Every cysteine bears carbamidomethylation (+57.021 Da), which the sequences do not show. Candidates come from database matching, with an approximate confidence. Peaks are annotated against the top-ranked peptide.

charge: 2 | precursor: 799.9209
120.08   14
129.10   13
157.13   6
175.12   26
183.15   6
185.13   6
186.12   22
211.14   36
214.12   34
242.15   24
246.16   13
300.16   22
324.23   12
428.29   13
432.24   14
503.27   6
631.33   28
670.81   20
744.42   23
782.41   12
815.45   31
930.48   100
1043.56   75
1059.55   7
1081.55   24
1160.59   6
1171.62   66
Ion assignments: 930.48 [y8] | 1043.56 [y9] | 1171.62 [y10] | 815.45 [y7] | 631.33 [y5] | 175.12 [y1] | 242.15 [int. LQ] | 744.42 [y6] | 300.16 [b3] | 432.24 [y3] | 246.16 [y2] | 503.27 [y4] | 157.13 [int. AL-28] | 185.13 [int. AL]
Ranking: {"ADLQQLDALQAWAR": "99%"}
Chemical formula: C70H111N21O22 | Calculated monoisotopic mass: 1597.8213 Da | Error: +3.7 ppm | Share of listed intensity explained: 67% | Bonds covered: 11 of 13 | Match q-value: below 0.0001 | Precursor neutral mass: 1597.827 Da | Order taken from the database: A1-L3

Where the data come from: Sample from Pseudomonas putida KT2440. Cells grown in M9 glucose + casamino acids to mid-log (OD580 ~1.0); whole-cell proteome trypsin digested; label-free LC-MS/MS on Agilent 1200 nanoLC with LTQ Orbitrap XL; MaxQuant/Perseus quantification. Recorded for this sample: strain: PaW85 (KT2440 isogenic); material: whole cells; genotype: truA deletion; medium: M9 glucose + casamino acids; time: mid-log phase. Digestion protease: trypsin. Measurements were performed with LTQ Orbitrap XL as the instrument.